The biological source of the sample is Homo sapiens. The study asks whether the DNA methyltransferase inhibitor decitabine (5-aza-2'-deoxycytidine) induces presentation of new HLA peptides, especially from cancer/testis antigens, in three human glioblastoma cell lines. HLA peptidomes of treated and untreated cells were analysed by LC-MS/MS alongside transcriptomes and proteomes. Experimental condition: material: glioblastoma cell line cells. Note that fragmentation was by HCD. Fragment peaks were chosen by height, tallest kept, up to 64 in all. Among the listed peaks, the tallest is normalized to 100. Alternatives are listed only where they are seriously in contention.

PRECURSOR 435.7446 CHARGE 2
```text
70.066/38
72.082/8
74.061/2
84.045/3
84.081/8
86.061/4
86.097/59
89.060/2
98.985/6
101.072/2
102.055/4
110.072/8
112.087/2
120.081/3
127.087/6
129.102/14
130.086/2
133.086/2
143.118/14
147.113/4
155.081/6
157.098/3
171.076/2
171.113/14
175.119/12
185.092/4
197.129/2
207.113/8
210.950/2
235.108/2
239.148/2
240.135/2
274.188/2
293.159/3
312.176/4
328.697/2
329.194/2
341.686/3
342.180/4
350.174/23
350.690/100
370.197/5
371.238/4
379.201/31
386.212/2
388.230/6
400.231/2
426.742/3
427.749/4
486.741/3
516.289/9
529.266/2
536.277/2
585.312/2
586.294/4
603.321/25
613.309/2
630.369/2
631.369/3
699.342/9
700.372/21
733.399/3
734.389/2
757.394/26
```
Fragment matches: 70.066 imm(P), 72.082 imm(V), 84.045 imm(Q-NH3), 86.097 imm(L/I), 101.072 imm(Q), 112.087 imm(R-NH3), 127.087 internal GP-CO, 143.118 a2, 155.081 internal GP, 157.098 internal PS-CO, 171.113 b2, 175.119 y1, 185.092 internal PS, 274.188 y2, 293.159 y5-H2O²⁺, 341.686 y6-H2O²⁺, 342.180 y6-NH3²⁺, 350.690 y6²⁺, 370.197 y7-H2O²⁺, 379.201 y7²⁺, 388.230 y3, 426.742 prec-H2O²⁺, 516.289 y4, 585.312 y5-H2O, 586.294 y5-NH3, 603.321 y5, 700.372 y6, 757.394 y7
Possible peptides:
- LGPSQNVR [firm]
Formula: C36H63N13O12; Calculated mass: 869.4719 Da; Intensity explained: 73%; Source protein: Protein TANC1 (TANC1, Q9C0D5); Location: 1601-1608; Organism: Homo sapiens